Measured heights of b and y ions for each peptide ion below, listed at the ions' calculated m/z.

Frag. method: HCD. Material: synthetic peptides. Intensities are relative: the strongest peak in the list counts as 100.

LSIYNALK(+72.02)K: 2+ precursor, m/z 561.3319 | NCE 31
mz:147.1128 | i:40.99 | id:y1
mz:201.1234 | i:95.90 | id:b2
mz:266.1787 | i:0.38 | id:y4 2+
mz:314.2074 | i:18.59 | id:b3
mz:347.2289 | i:49.10 | id:y2
mz:460.3130 | i:21.83 | id:y3
mz:461.2738 | i:7.64 | id:y7 2+
mz:477.2708 | i:3.15 | id:b4
mz:488.2791 | i:3.04 | id:b8 2+
mz:531.3501 | i:31.42 | id:y4
mz:591.3137 | i:4.35 | id:b5
mz:645.3930 | i:74.17 | id:y5
mz:662.3508 | i:14.01 | id:b6
mz:775.4349 | i:7.35 | id:b7
mz:808.4564 | i:100.00 | id:y6
mz:921.5404 | i:36.62 | id:y7
mz:1008.5724 | i:40.84 | id:y8

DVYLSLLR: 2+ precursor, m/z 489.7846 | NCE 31
mz:175.1190 | i:39.75 | id:y1
mz:215.1026 | i:39.67 | id:b2
mz:244.6632 | i:0.44 | id:y4 2+
mz:288.2030 | i:13.23 | id:y2
mz:301.2052 | i:4.56 | id:y5 2+
mz:378.1660 | i:11.41 | id:b3
mz:382.7369 | i:1.88 | id:y6 2+
mz:401.2871 | i:5.17 | id:y3
mz:488.3191 | i:84.52 | id:y4
mz:491.2500 | i:1.94 | id:b4
mz:601.4032 | i:60.69 | id:y5
mz:691.3661 | i:0.79 | id:b6
mz:764.4665 | i:100.00 | id:y6
mz:804.4502 | i:0.34 | id:b7
mz:863.5349 | i:1.39 | id:y7

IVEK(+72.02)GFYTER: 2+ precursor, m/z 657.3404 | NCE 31
mz:175.1190 | i:45.26 | id:y1
mz:213.1598 | i:45.68 | id:b2
mz:304.1616 | i:7.07 | id:y2
mz:342.2024 | i:6.47 | id:b3
mz:358.1741 | i:3.56 | id:y5 2+
mz:386.6848 | i:0.17 | id:y6 2+
mz:405.2092 | i:29.52 | id:y3
mz:486.7429 | i:8.01 | id:y7 2+
mz:542.3184 | i:2.69 | id:b4
mz:568.2725 | i:18.93 | id:y4
mz:570.2846 | i:1.55 | id:b9 2+
mz:599.3399 | i:1.43 | id:b5
mz:600.7984 | i:4.85 | id:y9 2+
mz:715.3409 | i:26.56 | id:y5
mz:772.3624 | i:100.00 | id:y6
mz:972.4785 | i:44.17 | id:y7
mz:1101.5211 | i:84.67 | id:y8
mz:1200.5895 | i:15.75 | id:y9

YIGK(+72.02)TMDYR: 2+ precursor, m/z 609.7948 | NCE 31
mz:175.1190 | i:22.74 | id:y1
mz:277.1547 | i:11.22 | id:b2
mz:334.1761 | i:2.52 | id:b3
mz:338.1823 | i:44.65 | id:y2
mz:443.2104 | i:3.69 | id:y6 2+
mz:453.2092 | i:4.35 | id:y3
mz:584.2497 | i:5.14 | id:y4
mz:635.3399 | i:1.70 | id:b5
mz:685.2974 | i:20.48 | id:y5
mz:881.4073 | i:0.47 | id:b7
mz:885.4135 | i:5.21 | id:y6
mz:942.4349 | i:100.00 | id:y7
mz:1055.5190 | i:7.23 | id:y8

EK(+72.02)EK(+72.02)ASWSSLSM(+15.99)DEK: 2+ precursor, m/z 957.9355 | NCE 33
mz:147.1128 | i:13.15 | id:y1
mz:276.1554 | i:18.77 | id:y2
mz:330.1660 | i:100.00 | id:b2
mz:391.1823 | i:16.81 | id:y3
mz:459.2086 | i:26.56 | id:b3
mz:538.2177 | i:18.20 | id:y4
mz:625.2498 | i:56.45 | id:y5
mz:659.3246 | i:7.75 | id:b4
mz:730.3618 | i:11.71 | id:b5
mz:738.3339 | i:18.01 | id:y6
mz:817.3938 | i:3.69 | id:b6
mz:825.3658 | i:32.13 | id:y7
mz:912.3979 | i:62.21 | id:y8
mz:1098.4772 | i:44.36 | id:y9
mz:1185.5093 | i:61.04 | id:y10
mz:1256.5464 | i:46.26 | id:y11
mz:1456.6625 | i:15.25 | id:y12
mz:1585.7051 | i:11.23 | id:y13

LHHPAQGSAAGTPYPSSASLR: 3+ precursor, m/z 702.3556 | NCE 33
mz:175.1190 | i:43.65 | id:y1
mz:243.1346 | i:5.65 | id:b4 2+
mz:251.1503 | i:20.72 | id:b2
mz:359.1981 | i:18.73 | id:y7 2+
mz:388.2092 | i:14.37 | id:b3
mz:414.7092 | i:7.22 | id:b8 2+
mz:450.2278 | i:12.72 | id:b9 2+
mz:485.7463 | i:11.26 | id:b10 2+
mz:489.2562 | i:6.49 | id:y9 2+
mz:514.2570 | i:6.23 | id:b11 2+
mz:533.3042 | i:7.73 | id:y5
mz:564.7809 | i:10.17 | id:b12 2+
mz:620.3362 | i:12.37 | id:y6
mz:684.3576 | i:13.70 | id:b6
mz:717.3890 | i:100.00 | id:y7
mz:880.4523 | i:12.26 | id:y8
mz:899.4482 | i:9.94 | id:b9
mz:970.4854 | i:5.45 | id:b10
mz:977.5051 | i:69.68 | id:y9
mz:1027.5068 | i:6.29 | id:b11
mz:1128.5544 | i:6.48 | id:b12
mz:1135.5742 | i:6.72 | id:y11

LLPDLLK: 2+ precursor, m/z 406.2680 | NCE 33
mz:147.1128 | i:29.52 | id:y1
mz:227.1754 | i:20.39 | id:b2
mz:260.1969 | i:35.28 | id:y2
mz:293.1840 | i:20.03 | id:y5 2+
mz:373.2809 | i:27.27 | id:y3
mz:439.2551 | i:26.49 | id:b4
mz:488.3079 | i:21.79 | id:y4
mz:585.3607 | i:100.00 | id:y5
mz:698.4447 | i:8.25 | id:y6

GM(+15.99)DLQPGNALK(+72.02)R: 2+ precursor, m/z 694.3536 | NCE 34
mz:175.1190 | i:8.02 | id:y1
mz:205.0641 | i:9.17 | id:b2
mz:320.0911 | i:33.72 | id:b3
mz:375.2350 | i:2.71 | id:y2
mz:414.2403 | i:2.34 | id:y7 2+
mz:433.1751 | i:6.90 | id:b4
mz:488.3191 | i:2.50 | id:y3
mz:559.3562 | i:3.86 | id:y4
mz:561.2337 | i:3.01 | id:b5
mz:673.3992 | i:0.99 | id:y5
mz:730.4206 | i:3.70 | id:y6
mz:827.4734 | i:100.00 | id:y7
mz:955.5320 | i:16.02 | id:y8
mz:1068.6160 | i:2.52 | id:y9
mz:1183.6429 | i:4.72 | id:y10
mz:1213.5881 | i:1.94 | id:b11

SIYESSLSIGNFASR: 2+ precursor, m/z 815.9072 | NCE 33
mz:175.1190 | i:28.12 | id:y1
mz:201.1234 | i:35.55 | id:b2
mz:262.1510 | i:5.20 | id:y2
mz:333.1881 | i:5.10 | id:y3
mz:364.1867 | i:14.89 | id:b3
mz:480.2565 | i:11.41 | id:y4
mz:493.2293 | i:5.42 | id:b4
mz:594.2994 | i:7.89 | id:y5
mz:651.3209 | i:72.41 | id:y6
mz:764.4050 | i:35.52 | id:y7
mz:851.4370 | i:100.00 | id:y8
mz:964.5211 | i:33.67 | id:y9
mz:1051.5531 | i:52.44 | id:y10
mz:1138.5851 | i:70.02 | id:y11
mz:1267.6277 | i:40.33 | id:y12
mz:1430.6910 | i:20.25 | id:y13

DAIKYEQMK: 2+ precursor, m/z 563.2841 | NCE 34
mz:147.1128 | i:49.66 | id:y1
mz:187.0713 | i:18.19 | id:b2
mz:278.1533 | i:40.19 | id:y2
mz:300.1554 | i:2.22 | id:b3
mz:360.6818 | i:2.91 | id:b6 2+
mz:406.2119 | i:3.64 | id:y3
mz:424.7111 | i:6.68 | id:b7 2+
mz:428.2504 | i:1.03 | id:b4
mz:470.2520 | i:6.09 | id:y7 2+
mz:591.3137 | i:4.71 | id:b5
mz:720.3563 | i:54.25 | id:b6
mz:848.4149 | i:100.00 | id:b7
mz:939.4968 | i:10.31 | id:y7
mz:979.4553 | i:25.37 | id:b8

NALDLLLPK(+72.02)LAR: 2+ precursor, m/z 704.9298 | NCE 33
mz:175.1190 | i:9.06 | id:y1
mz:186.0873 | i:33.62 | id:b2
mz:246.1561 | i:2.40 | id:y2
mz:299.1714 | i:24.54 | id:b3
mz:359.2401 | i:2.45 | id:y3
mz:385.2502 | i:1.41 | id:y6 2+
mz:414.1983 | i:27.93 | id:b4
mz:498.3342 | i:0.65 | id:y8 2+
mz:527.2824 | i:12.50 | id:b5
mz:559.3562 | i:1.97 | id:y4
mz:640.3665 | i:6.57 | id:b6
mz:656.4090 | i:100.00 | id:y5
mz:753.4505 | i:1.43 | id:b7
mz:769.4930 | i:66.99 | id:y6
mz:882.5771 | i:62.89 | id:y7
mz:995.6612 | i:37.08 | id:y8
mz:1110.6881 | i:73.88 | id:y9
mz:1223.7722 | i:22.22 | id:y10